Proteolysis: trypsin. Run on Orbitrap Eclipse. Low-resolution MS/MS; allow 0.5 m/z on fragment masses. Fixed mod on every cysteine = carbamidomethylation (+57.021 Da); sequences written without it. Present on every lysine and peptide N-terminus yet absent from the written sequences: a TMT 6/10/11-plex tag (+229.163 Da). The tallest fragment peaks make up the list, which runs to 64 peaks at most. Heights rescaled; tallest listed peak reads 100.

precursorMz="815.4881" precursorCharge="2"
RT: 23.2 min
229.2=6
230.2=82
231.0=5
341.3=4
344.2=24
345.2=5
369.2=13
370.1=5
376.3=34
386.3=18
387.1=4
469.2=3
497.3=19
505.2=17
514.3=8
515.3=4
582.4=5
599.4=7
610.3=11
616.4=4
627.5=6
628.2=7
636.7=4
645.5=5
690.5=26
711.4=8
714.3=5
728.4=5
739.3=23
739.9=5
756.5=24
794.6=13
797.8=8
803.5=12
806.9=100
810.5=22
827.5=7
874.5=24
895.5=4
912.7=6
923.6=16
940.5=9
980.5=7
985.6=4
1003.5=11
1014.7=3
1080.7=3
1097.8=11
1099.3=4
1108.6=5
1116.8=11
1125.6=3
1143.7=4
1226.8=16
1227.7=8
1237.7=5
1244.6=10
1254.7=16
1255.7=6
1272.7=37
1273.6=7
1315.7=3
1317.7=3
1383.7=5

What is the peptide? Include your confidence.
RQLEALGQEK
How sure: near certain, 99%

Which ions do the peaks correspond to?
- 376.3: y1
- 386.3: b1
- 387.1: b1 isotope
- 497.3: b2-NH3
- 505.2: y2
- 514.3: b2
- 515.3: b2 isotope
- 599.4: a3
- 610.3: b3-NH3
- 616.4: y3-NH3
- 627.5: b3
- 690.5: y4
- 728.4: a4
- 739.3: b4-NH3
- 756.5: b4
- 803.5: y5
- 806.9: prec-H2O²⁺
- 810.5: b5-NH3
- 827.5: b5
- 874.5: y6
- 923.6: b6-NH3
- 940.5: b6
- 980.5: b7-NH3
- 985.6: y7-H2O
- 1003.5: y7
- 1108.6: b8-NH3
- 1116.8: y8
- 1125.6: b8
- 1226.8: y9-H2O or a9
- 1237.7: b9-NH3
- 1244.6: y9
- 1254.7: b9
- 1255.7: b9 isotope